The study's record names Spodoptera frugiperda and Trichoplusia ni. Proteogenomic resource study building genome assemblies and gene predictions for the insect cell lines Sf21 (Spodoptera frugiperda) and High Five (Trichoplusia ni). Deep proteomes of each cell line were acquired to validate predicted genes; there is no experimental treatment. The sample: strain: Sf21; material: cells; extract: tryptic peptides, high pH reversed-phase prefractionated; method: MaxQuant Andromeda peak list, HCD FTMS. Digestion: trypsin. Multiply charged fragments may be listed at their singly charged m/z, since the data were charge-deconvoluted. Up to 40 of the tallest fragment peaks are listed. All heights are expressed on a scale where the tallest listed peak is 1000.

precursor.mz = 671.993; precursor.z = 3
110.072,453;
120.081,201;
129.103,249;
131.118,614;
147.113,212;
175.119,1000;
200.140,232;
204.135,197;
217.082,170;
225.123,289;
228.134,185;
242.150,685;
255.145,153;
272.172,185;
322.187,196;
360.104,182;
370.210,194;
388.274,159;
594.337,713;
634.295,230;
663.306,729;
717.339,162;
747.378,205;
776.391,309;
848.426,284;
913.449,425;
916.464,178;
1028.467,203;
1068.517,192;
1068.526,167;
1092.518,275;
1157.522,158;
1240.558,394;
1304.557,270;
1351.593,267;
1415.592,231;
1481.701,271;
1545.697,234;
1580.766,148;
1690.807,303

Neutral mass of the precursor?
The neutral mass is 2012.957 Da, from (m/z − 1.00728) × 3.

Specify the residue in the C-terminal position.
The residue is arginine (R).

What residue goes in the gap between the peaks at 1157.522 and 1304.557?
They sit 147.035 apart, and that matches methionine (M) with oxidation (residue mass 147.035).

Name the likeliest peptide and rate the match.
LQQVLQM(+15.99)EN(+0.98)HISSQADR (high)

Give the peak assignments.
175.119 y1; 663.306 y6; 242.150 b2; 110.072 immonium H; 913.449 y8; 1240.558 y11-CH4SO; 776.391 y7; 225.123 b2-NH3; 1481.701 y13-CH4SO; 1304.557 y11; 1545.697 y13; 200.140 internal-QV-CO; 1415.592 y12-NH3; 370.210 b3; 228.134 internal-QV; 1157.522 y10; 1580.766 y14-CH4SO

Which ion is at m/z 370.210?
m/z 370.210 corresponds to b3, i.e. the first 3 residues (LQQ), charge 1+.